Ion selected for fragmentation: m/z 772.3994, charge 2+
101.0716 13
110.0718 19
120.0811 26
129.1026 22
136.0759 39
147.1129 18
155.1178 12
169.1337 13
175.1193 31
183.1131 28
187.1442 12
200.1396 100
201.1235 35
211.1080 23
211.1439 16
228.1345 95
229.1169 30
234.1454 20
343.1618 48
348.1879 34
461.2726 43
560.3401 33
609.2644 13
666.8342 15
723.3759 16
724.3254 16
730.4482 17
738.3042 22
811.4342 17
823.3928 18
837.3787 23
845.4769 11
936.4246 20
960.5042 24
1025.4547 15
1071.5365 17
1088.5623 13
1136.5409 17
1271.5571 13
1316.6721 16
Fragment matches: 147.1129 (y1) | 234.1454 (y2) | 348.1879 (y3) | 461.2726 (y4) | 560.3401 (y5) | 730.4482 (y7) | 845.4769 (y8) | 960.5042 (y9) | 1088.5623 (y10) | 1316.6721 (y12) | 228.1345 (b2) | 343.1618 (b3) | 129.1026 (y1-H2O) | 1071.5365 (y10-NH3) | 211.1080 (b2-NH3) | 200.1396 (a2) | 201.1235 (int LD-CO) | 229.1169 (int LD) | 101.0716 (immonium Q)
Putative peptide: NLDLQDDGIVLNSK (0.99)
PTMs: none | Molecular formula: C65H110N18O25 | Error: -3.0 ppm | Intensity explained: 60% | Bonds covered: 11 of 13 | Taxon: Drosophila melanogaster | Observed mass: 1542.784 Da | Order not shown by the fragments: N1-L2, G8-I9

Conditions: Sampled organism(s): Drosophila melanogaster. Peptides were generated by digestion with trypsin. MS instrument: Q Exactive | fragmentation: HCD.